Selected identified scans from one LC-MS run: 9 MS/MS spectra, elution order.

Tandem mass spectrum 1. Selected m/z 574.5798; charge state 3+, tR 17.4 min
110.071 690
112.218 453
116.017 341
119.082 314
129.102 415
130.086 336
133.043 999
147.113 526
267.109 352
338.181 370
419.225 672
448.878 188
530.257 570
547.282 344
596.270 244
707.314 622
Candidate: VTHEETC[Carbamidomethyl]GTC[Carbamidomethyl]QGSGAK
ID confidence: 90%
Precursor error: +1.8 ppm
Explained peaks: [(133.043, "immonium C(cam)"), (110.071, "immonium H"), (419.225, "y5"), (707.314, "y7"), (530.257, "y6-NH3"), (147.113, "y1"), (129.102, "y1-H2O"), (338.181, "b3"), (267.109, "int. HE"), (547.282, "y6"), (130.086, "y1-NH3"), (596.270, "b5")]

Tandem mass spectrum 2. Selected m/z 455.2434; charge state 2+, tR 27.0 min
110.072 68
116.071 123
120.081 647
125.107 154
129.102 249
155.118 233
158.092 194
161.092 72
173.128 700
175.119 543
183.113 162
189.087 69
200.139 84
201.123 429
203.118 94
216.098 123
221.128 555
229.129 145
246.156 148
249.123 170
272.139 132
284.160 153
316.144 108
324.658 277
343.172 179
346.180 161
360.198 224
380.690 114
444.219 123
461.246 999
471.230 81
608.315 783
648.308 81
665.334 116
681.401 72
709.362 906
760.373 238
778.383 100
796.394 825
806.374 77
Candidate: LSTFTNAR
ID confidence: 99%
Precursor error: +0.7 ppm
Explained peaks: [(461.246, "y4"), (709.362, "y6"), (796.394, "y7"), (608.315, "y5"), (173.128, "a2"), (120.081, "immonium F"), (221.128, "int. TF-CO"), (175.119, "y1"), (201.123, "b2"), (360.198, "y3"), (158.092, "y1-NH3"), (343.172, "y3-NH3"), (249.123, "int. TF"), (183.113, "b2-H2O"), (346.180, "y6-H2O 2+"), (284.160, "b3-H2O"), (246.156, "y2"), (229.129, "y2-NH3"), (216.098, "int. TN"), (444.219, "y4-NH3"), (778.383, "y7-H2O"), (161.092, "int. ST-CO"), (189.087, "int. ST")]

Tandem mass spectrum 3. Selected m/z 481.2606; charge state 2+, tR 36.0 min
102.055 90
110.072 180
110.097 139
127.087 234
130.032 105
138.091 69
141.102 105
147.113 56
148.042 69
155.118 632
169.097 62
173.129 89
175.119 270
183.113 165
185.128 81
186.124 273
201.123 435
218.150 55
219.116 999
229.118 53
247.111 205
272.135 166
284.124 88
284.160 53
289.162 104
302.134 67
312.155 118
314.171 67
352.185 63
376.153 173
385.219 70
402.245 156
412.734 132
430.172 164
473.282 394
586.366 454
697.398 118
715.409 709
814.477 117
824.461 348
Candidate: M[Oxidation]VELALNR
ID confidence: 99%
Precursor error: +0.4 ppm
Explained peaks: [(219.116, "a2"), (715.409, "y6"), (586.366, "y5"), (201.123, "int. VE-CO"), (473.282, "y4"), (175.119, "y1"), (247.111, "b2"), (376.153, "b3"), (272.135, "y2-NH3"), (183.113, "b2-CH4SO"), (402.245, "y3"), (312.155, "b3-CH4SO"), (697.398, "y6-H2O"), (814.477, "y7"), (289.162, "y2"), (102.055, "immonium E"), (185.128, "int. LA"), (385.219, "y3-NH3"), (314.171, "int. ELA"), (229.118, "int. VE")]

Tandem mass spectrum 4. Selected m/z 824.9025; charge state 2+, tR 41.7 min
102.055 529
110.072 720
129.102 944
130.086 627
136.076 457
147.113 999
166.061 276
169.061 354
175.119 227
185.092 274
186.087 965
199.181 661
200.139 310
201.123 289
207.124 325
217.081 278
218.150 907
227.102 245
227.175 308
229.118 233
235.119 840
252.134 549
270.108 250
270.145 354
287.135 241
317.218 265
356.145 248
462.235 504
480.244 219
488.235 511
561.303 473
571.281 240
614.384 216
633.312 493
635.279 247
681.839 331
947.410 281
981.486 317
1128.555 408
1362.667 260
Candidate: GQTPHFDYVASEVAK
ID confidence: 99%
Precursor error: +0.7 ppm
Explained peaks: [(147.113, "y1"), (186.087, "b2"), (129.102, "y1-H2O"), (218.150, "y2"), (235.119, "int. PH"), (110.072, "immonium H"), (130.086, "y1-NH3"), (102.055, "immonium E"), (633.312, "y11 2+"), (136.076, "immonium Y"), (1128.555, "y10"), (169.061, "b2-NH3"), (681.839, "y12 2+"), (207.124, "int. PH-CO"), (981.486, "y9"), (200.139, "y2-H2O"), (201.123, "y2-NH3"), (217.081, "int. SE"), (317.218, "y3"), (1362.667, "y12"), (270.108, "b3-NH3"), (287.135, "b3"), (229.118, "int. EV")]

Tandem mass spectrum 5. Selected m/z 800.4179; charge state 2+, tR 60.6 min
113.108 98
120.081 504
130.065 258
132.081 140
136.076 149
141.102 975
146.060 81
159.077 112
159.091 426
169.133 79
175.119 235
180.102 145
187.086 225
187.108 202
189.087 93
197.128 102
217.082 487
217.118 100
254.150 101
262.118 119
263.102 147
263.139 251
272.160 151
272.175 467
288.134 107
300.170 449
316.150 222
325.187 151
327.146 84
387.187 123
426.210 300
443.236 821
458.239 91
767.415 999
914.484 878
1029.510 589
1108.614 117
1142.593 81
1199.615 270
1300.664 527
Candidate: IWTGIDFPVQPGNR
ID confidence: 99%
Precursor error: +0.5 ppm
Explained peaks: [(767.415, "y7"), (914.484, "y8"), (443.236, "y4"), (1029.510, "y9"), (1300.664, "y12"), (120.081, "immonium F"), (272.175, "a2"), (300.170, "b2"), (159.091, "immonium W"), (426.210, "y4-NH3"), (1199.615, "y11"), (175.119, "y1"), (272.160, "int. TGI"), (325.187, "int. PVQ"), (263.102, "int. DF"), (387.187, "int. TGID"), (159.077, "int. TG"), (288.134, "int. WT"), (197.128, "int. PV"), (254.150, "int. TGI-H2O"), (458.239, "b4"), (1142.593, "y10"), (169.133, "int. PV-CO")]

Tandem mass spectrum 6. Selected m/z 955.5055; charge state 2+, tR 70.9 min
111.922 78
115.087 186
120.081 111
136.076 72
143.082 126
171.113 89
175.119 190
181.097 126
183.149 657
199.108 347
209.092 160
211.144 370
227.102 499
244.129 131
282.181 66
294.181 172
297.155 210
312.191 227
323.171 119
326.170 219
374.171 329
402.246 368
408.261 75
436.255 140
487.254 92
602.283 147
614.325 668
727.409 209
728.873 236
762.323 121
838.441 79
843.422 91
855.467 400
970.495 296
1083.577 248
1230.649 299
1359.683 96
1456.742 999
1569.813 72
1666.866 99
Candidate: AATPLPEFLDQLPDNLR
ID confidence: 99%
Precursor error: +1.0 ppm
Explained peaks: [(1456.742, "y12"), (614.325, "y5"), (183.149, "int. PL-CO"), (227.102, "int. PE"), (855.467, "y7"), (211.144, "int. PL"), (402.246, "y3"), (199.108, "int. TP"), (374.171, "int. PEF"), (1230.649, "y10"), (970.495, "y8"), (1083.577, "y9"), (728.873, "y12 2+"), (312.191, "int. TPL"), (326.170, "int. LPD"), (727.409, "y6"), (175.119, "y1"), (115.087, "a2"), (294.181, "int. TPL-H2O"), (209.092, "int. PE-H2O"), (602.283, "int. PEFLD"), (436.255, "b5-H2O"), (244.129, "b3"), (181.097, "int. TP-H2O"), (143.082, "b2"), (323.171, "b4-H2O"), (120.081, "immonium F"), (1666.866, "y14"), (1359.683, "y11"), (487.254, "int. LPEF"), (171.113, "int. TP-CO"), (838.441, "y7-NH3"), (1569.813, "y13")]

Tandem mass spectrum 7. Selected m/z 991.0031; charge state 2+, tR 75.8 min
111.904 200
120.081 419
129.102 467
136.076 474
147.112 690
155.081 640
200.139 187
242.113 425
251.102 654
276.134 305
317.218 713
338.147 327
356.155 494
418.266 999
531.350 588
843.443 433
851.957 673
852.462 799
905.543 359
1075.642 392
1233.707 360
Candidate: DYPGSNNGTGLFQVLTGLK
ID confidence: 90%
Precursor error: -1.8 ppm
Explained peaks: [(418.266, "y4"), (852.462, "y17 2+ M+1"), (317.218, "y3"), (147.112, "y1"), (851.957, "y17 2+"), (251.102, "a2"), (155.081, "int. PG"), (531.350, "y5"), (356.155, "int. PGSN"), (136.076, "immonium Y"), (129.102, "y1-H2O"), (843.443, "y17-NH3 2+"), (242.113, "int. PGS"), (120.081, "immonium F"), (1075.642, "y10"), (1233.707, "y12"), (905.543, "y8"), (276.134, "int. FQ")]

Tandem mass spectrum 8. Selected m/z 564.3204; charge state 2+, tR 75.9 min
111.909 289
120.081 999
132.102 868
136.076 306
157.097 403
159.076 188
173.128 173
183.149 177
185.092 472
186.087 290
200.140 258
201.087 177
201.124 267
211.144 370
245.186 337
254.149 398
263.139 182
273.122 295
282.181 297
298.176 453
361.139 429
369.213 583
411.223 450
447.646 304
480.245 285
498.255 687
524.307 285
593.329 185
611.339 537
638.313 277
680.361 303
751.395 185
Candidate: SPLAELSANLL
ID confidence: 99%
Precursor error: +2.5 ppm
Explained peaks: [(132.102, "y1"), (498.255, "b5"), (369.213, "b4"), (611.339, "b6"), (185.092, "b2"), (298.176, "b3"), (411.223, "int. PLAE"), (157.097, "a2"), (211.144, "int. PL"), (245.186, "y2"), (680.361, "b7-H2O"), (282.181, "int. PLA"), (186.087, "int. AN"), (480.245, "b5-H2O"), (524.307, "int. PLAEL"), (201.124, "int. LS"), (159.076, "int. SA"), (593.329, "b6-H2O"), (751.395, "b8-H2O"), (201.087, "int. AE"), (183.149, "int. PL-CO"), (173.128, "int. LS-CO")]

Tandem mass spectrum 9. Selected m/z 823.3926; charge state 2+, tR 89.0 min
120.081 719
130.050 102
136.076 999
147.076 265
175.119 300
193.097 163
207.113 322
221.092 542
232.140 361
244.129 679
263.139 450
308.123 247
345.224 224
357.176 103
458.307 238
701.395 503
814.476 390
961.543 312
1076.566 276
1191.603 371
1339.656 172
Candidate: YGSFDDFINELLGR
ID confidence: 90%
Precursor error: -4.7 ppm
Explained peaks: [(136.076, "immonium Y"), (120.081, "immonium F"), (221.092, "b2"), (701.395, "y6"), (814.476, "y7"), (1191.603, "y10"), (232.140, "y2"), (961.543, "y8"), (175.119, "y1"), (1076.566, "y9"), (308.123, "b3"), (458.307, "y4"), (345.224, "y3"), (193.097, "a2"), (357.176, "int. INE")]

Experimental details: The analysed material came from Synechococcus elongatus PCC 7942 = FACHB-805. The study examines how thylakoid membranes and photosynthetic complexes are formed in the cyanobacterium Synechococcus elongatus PCC 7942. Thylakoid biogenesis was modulated by light: cultures were grown 14 days under growth light or high light, then the high-light culture was moved to low light for 5 days. Thylakoid membrane proteomes were compared across these stages by label-free quantification. Recorded for this sample: strain: PCC 7942; material: isolated thylakoid membranes; genotype: wild type; medium: BG11; treatment: growth light (40 µmol photons m-2 s-1); time: 14 days. Proteolysis was carried out with trypsin. The experiment used Q Exactive as its mass spectrometer.